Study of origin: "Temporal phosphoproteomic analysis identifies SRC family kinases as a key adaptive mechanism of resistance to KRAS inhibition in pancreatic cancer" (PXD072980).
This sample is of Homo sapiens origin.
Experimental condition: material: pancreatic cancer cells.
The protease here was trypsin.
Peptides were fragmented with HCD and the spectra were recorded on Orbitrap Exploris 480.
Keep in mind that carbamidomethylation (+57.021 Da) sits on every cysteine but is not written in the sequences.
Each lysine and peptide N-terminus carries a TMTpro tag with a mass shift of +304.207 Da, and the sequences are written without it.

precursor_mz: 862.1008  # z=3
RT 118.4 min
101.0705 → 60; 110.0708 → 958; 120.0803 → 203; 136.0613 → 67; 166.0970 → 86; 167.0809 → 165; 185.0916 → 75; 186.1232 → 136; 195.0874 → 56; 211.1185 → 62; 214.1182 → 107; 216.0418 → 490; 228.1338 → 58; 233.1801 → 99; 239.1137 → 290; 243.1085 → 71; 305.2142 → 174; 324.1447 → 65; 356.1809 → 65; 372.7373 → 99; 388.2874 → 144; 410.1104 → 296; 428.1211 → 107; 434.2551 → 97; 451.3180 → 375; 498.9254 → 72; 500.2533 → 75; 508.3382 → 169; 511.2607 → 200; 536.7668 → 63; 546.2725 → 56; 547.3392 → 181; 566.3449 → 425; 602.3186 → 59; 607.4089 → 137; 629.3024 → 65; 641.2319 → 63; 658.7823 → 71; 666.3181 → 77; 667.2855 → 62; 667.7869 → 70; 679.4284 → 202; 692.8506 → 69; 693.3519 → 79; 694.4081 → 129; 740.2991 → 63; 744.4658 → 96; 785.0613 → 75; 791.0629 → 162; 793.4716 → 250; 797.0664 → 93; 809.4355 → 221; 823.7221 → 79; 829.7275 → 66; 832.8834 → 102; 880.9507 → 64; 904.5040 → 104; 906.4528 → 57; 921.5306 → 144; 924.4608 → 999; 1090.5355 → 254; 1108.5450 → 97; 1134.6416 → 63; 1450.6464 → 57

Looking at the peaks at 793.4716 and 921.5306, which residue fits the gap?
Between the peaks lies a gap of 128.0590, matching glutamine (Q), for which the residue mass is 128.0586.

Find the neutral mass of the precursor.
2583.281 Da, found by subtracting 1.00728 from the m/z and multiplying the difference by 3.

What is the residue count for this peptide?
Peptide length = 16 residues.

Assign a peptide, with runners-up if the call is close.
- ELFDDPSY[Phospho]VNVQNLDK, firm, 98%

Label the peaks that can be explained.
| m/z | ion |
|---|---|
| 101.0705 | immonium Q |
| 120.0803 | immonium F |
| 216.0418 | immonium Y(ph) |
| 305.2142 | cleaved tag |
| 410.1104 | internal PSY[Phospho]-H2O |
| 428.1211 | internal PSY[Phospho] |
| 434.2551 | b1 |
| 451.3180 | y1 |
| 547.3392 | b2 |
| 566.3449 | y2 |
| 641.2319 | internal PSY[Phospho]VN |
| 679.4284 | y3 |
| 694.4081 | b3 |
| 740.2991 | internal PSY[Phospho]VNV |
| 793.4716 | y4 |
| 809.4355 | b4 |
| 904.5040 | y5-NH3 |
| 906.4528 | b5-H2O |
| 921.5306 | y5 |
| 924.4608 | b5 |
| 1090.5355 | b7-H2O |
| 1108.5450 | b7 |
| 1134.6416 | y7 |
| 1450.6464 | b9 |

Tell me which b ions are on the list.
b1, b2, b3, b4, b5, b7 and b9.

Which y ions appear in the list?
y1, y2, y3, y4, y5 and y7.

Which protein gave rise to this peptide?
SHC-transforming protein 1 (SHC1, P29353), residues 420 to 435.